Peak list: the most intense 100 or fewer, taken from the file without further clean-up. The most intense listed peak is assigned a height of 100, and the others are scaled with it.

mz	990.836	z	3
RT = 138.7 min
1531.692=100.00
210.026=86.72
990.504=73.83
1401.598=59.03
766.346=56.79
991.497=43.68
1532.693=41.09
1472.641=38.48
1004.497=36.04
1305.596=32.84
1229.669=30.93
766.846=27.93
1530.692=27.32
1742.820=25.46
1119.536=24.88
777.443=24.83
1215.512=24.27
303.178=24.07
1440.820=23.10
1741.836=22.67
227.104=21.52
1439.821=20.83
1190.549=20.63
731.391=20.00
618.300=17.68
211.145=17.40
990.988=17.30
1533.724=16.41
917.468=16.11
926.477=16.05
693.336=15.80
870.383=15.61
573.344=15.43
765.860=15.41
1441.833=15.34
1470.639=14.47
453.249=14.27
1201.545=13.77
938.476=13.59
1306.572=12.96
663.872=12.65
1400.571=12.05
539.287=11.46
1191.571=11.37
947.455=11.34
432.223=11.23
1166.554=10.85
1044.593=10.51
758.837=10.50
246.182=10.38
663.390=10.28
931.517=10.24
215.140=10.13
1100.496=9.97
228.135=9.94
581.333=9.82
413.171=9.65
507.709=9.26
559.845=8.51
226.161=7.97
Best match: KIMTVGFPGINAPIPEN(+0.98)ADSWLWEQR (0.98)
PTMs: deamidation on N17
Monoisotopic mass: 2969.4746 Da
Explained intensity: 52%
Annotation: 211.145 int PI, 227.104 int PE, 228.135 int IN, 303.178 y(2), 413.171 int PEN(+0.98)A, 432.223 y(3), 453.249 int PGINA, 573.344 b(5), 618.300 y(4), 663.872 b(13)++, 731.391 y(5), 766.346 y(12)++, 766.846 y(12)++ 13C, 777.443 b(7), 917.468 y(6), 926.477 b(18)++, 931.517 b(9), 1004.497 y(7), 1044.593 b(10), 1119.536 y(8), 1190.549 y(9), 1229.669 b(12), 1305.596 y(10), 1439.821 b(14), 1440.820 b(14) 13C, 1441.833 b(14) 13C2, 1531.692 y(12), 1532.693 y(12) 13C, 1741.836 y(14)

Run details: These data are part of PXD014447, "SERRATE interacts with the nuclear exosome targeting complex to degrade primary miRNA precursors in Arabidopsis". The sample was prepared from Arabidopsis thaliana. Co-immunoprecipitation with tagged NEXT complex subunits (ZCCHC8A, ZCCHC8B, RBM7) and SERRATE from Arabidopsis flowers was used to identify interaction partners, compared with control IPs in wild-type Col-0. The study tests whether SERRATE recruits the nuclear exosome targeting complex to degrade primary miRNA precursors. Enzyme used for proteolysis: trypsin. The instrument used was Q Exactive.